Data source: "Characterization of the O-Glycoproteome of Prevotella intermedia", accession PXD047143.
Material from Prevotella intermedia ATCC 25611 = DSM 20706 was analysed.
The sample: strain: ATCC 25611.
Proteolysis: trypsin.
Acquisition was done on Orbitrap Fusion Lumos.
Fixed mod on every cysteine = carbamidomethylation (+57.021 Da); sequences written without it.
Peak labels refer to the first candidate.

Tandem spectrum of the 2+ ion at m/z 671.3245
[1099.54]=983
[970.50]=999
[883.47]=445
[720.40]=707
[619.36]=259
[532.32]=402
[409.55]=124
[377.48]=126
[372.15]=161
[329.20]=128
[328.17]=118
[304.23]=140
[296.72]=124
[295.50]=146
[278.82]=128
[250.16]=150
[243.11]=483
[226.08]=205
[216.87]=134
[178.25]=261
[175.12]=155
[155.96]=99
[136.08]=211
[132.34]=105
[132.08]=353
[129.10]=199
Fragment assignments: Y immonium 136.08, y_1 175.12, b_2-NH3 226.08, b_2 243.11, b_3 372.15, y_4 532.32, y_5 619.36, y_6 720.40, y_7 883.47, y_8 970.50, y_9 1099.54
Candidate: NQESYTSPFIR
P(correct): 99%
Lower-ranked matches: n/a
Modifications: none; Chemical formula: C59H88N16O20; Precursor error: -1.2 ppm; Explained intensity: 68%; Bonds covered: 7 of 10; Neutral mass: 1340.634 Da